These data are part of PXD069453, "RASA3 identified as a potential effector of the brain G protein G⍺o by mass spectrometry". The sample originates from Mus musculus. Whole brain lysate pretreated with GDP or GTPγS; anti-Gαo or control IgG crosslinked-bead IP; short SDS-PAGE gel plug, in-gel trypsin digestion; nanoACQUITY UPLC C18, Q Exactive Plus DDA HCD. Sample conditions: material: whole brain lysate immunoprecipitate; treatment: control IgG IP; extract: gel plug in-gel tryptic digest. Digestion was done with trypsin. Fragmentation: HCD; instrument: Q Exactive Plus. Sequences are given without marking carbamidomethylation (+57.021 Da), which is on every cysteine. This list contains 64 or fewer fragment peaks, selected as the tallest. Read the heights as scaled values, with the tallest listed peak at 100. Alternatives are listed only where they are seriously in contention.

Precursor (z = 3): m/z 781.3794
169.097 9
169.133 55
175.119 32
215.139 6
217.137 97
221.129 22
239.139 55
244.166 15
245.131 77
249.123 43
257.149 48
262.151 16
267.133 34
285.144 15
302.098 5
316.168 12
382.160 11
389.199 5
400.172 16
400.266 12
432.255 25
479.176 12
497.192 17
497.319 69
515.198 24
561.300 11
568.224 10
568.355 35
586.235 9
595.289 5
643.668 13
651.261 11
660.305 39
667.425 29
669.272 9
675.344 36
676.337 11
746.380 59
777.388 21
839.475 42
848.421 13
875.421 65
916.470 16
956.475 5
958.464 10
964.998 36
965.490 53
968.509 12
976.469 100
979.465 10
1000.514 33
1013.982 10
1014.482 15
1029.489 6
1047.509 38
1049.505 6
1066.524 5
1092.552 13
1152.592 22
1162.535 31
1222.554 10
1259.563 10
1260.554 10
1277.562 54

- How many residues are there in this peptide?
  It contains 21 residues.

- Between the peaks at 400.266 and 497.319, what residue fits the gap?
  Between the peaks lies a gap of 97.053, matching proline (P), for which the residue mass is 97.053.

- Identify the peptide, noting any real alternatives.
  IMAPPERDLS(+79.97)PSEGDVAPPKR
Conf.: 0.90

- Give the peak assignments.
  y1: 175.119
a2: 217.137
b2: 245.131
internal-EGD: 302.098
b3: 316.168
y3: 400.266
y4: 497.319
y5: 568.355
y12 2+: 660.305
y6: 667.425
y8: 839.475
y17-H3PO4 2+: 916.470
y18-H3PO4 2+: 964.998
y9: 968.509
y19-H3PO4 2+: 1000.514
y18 2+: 1013.982
y18 2+ iso1: 1014.482
y19 2+: 1049.505
b10-H3PO4: 1092.552
y11: 1152.592

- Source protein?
  Capping protein inhibiting regulator of actin like (Cracdl, E9Q3M9), residues 603 to 623.

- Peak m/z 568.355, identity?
  m/z 568.355 represents y5, namely the last 5 residues (APPKR), charge 1+.

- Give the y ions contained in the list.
  y1, y3, y4, y5, y6, y8, y9, y11, y12, y18 and y19.

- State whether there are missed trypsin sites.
  Yes: after R7 and K20 (2 in all).